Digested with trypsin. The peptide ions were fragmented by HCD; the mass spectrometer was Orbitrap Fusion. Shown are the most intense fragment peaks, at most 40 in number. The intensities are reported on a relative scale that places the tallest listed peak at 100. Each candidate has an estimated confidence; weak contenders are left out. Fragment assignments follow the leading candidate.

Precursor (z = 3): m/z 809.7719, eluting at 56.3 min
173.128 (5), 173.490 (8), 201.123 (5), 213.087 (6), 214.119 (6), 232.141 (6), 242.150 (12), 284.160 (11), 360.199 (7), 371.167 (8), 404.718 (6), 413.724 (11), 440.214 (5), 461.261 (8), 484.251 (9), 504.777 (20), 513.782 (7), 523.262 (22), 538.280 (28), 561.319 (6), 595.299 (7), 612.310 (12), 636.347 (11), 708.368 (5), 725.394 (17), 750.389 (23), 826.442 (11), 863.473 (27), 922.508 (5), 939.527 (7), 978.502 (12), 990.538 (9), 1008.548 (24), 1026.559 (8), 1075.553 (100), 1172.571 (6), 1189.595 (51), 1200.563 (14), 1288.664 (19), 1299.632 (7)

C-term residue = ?
That is arginine (R).

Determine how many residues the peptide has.
21 amino acid residues.

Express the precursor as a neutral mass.
Evaluating 3 × (m/z − 1.00728) gives 2426.294 Da.

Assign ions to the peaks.
232.141: y2 +GR; 360.199: y3 +Q; 523.262: y4 +Y; 636.347: y5 +L; 750.389: y6 +N; 863.473: y7 +L; 978.502: y8 +D; 1075.553: y9 +P; 538.280: y9++; 1189.595: y10 +N; 595.299: y10++; 1288.664: y11 +V; 242.150: b2 +IQ; 484.251: b4 +NQ; 612.310: b5 +Q; 725.394: b6 +L; 826.442: b7 +T; 939.527: b8 +L; 1026.559: b9 +S; 1172.571: y10-NH3; 708.368: b6-NH3; 1008.548: b9-H2O; 173.128: int. LS-CO; 201.123: int. LS; 213.087: int. PD; 214.119: int. VN; 371.167: int. QNQ; 440.214: int. NPDL

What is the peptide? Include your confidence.
1. IQNQQLTLSIVNPDLNLYQGR | 0.99

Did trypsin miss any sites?
Zero missed sites.

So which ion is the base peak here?
The peak at m/z 1075.553 belongs to y9, i.e. the last 9 residues (PDLNLYQGR), charge 1+.

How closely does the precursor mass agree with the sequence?
+0.9 ppm, based on a calculated m/z of 809.7712.